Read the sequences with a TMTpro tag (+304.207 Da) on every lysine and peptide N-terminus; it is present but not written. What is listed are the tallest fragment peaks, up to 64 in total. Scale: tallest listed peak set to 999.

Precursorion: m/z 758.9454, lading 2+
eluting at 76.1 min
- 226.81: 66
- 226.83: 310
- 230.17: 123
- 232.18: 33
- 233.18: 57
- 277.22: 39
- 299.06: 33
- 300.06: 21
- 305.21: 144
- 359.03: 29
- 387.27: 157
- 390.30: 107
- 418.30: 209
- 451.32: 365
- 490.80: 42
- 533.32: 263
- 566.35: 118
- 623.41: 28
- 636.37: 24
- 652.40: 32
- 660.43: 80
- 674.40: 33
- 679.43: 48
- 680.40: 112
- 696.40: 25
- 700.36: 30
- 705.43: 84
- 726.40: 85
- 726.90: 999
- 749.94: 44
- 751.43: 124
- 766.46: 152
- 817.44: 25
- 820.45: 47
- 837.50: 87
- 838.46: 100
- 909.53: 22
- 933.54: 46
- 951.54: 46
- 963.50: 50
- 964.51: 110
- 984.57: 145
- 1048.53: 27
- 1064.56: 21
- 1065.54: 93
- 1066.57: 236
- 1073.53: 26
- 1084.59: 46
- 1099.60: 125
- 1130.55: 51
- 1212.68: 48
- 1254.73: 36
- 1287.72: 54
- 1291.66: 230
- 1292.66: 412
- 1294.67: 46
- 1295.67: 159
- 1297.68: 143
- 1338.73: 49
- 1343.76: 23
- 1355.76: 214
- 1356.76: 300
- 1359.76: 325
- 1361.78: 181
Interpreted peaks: 451.32: y1, 566.35: y2, 679.43: y3, 766.46: y4, 837.50: y5, 984.57: y6, 1099.60: y7, 418.30: b1, 533.32: b2, 680.40: b3, 751.43: b4, 838.46: b5, 951.54: b6, 1066.57: b7, 820.45: b5-H2O, 933.54: b6-H2O, 390.30: a1, 652.40: a3, 749.94: prec-H2O++, 305.21: whole tag
Sequences that fit:
1. IDFASLDK (confidence 0.99)
Modified residues: only the fixed ones
Formula: C57[13C]14H115N11[15N]4O20
Calculated mass: 1515.8794 Da
Mass error: -2.1 ppm
Cleavages seen: 7 of 7
Protein's organism: Bdellovibrio bacteriovorus
Observed mass: 1515.876 Da
Stretches of unproven order: none

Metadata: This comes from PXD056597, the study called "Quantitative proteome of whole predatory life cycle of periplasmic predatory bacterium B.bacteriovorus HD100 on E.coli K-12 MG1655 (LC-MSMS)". The analysed material came from Bdellovibrio bacteriovorus HD100. Recorded for this sample: strain: HD100 and K-12 MG1655; material: cell pellet; genotype: wild type; medium: Ca/HEPES buffer. Digestion enzyme: trypsin. Source instrument: Orbitrap Fusion Lumos.